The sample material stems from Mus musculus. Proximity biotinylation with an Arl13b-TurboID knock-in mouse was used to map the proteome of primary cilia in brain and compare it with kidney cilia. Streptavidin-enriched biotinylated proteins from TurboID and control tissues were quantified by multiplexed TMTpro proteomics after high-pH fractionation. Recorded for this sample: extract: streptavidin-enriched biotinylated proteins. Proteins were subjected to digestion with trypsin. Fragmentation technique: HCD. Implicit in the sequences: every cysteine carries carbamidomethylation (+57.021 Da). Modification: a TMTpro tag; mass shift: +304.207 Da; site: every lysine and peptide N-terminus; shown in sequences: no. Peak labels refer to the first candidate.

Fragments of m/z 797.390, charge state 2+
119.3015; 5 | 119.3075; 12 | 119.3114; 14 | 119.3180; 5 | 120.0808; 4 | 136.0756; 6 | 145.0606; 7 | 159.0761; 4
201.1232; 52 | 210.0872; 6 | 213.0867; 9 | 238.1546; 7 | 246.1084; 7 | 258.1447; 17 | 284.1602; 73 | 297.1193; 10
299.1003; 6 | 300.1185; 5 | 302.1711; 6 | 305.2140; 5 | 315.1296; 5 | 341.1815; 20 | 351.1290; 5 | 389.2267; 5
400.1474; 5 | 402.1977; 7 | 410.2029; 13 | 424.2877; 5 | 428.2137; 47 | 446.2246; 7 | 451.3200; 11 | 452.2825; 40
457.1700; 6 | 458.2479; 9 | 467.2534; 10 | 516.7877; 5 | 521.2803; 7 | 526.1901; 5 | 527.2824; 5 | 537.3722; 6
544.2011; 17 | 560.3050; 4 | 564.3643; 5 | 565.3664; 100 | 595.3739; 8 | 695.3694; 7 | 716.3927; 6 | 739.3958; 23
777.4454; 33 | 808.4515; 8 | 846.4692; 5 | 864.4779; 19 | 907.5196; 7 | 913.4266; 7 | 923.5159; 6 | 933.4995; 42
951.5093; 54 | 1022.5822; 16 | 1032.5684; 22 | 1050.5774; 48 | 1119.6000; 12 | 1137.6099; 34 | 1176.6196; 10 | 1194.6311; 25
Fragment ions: 120.08 -> Imm-F; 145.06 -> internal-SG; 159.08 -> internal-GT; 201.12 -> y2-H3PO4; 213.09 -> internal-PD; 246.11 -> internal-SGT; 299.10 -> y2; 300.12 -> internal-PDS; 302.17 -> y3-H3PO4; 305.21 -> cleaved tag; 400.15 -> y3; 424.29 -> a1; 446.22 -> y5-H3PO4; 452.28 -> b1; 457.17 -> y4; 526.19 -> y5-H2O; 537.37 -> a2; 544.20 -> y5; 565.37 -> b2; 777.45 -> b4; 846.47 -> b5-H2O; 864.48 -> b5; 923.52 -> a6; 933.50 -> b6-H2O; 951.51 -> b6; 1022.58 -> a7; 1032.57 -> b7-H2O; 1050.58 -> b7; 1119.60 -> b8-H2O; 1137.61 -> b8; 1176.62 -> b9-H2O; 1194.63 -> b9
Best hit: FLPDSSVSGTS[Phospho]L, 0.98
Monoisotopic mass: 1592.7660 Da
Explained intensity: 62%
Bond coverage: 9 of 11
Protein's organism: Mus musculus
Neutral mass: 1592.765 Da
Stretches of unproven order: P3-D4, S11-L12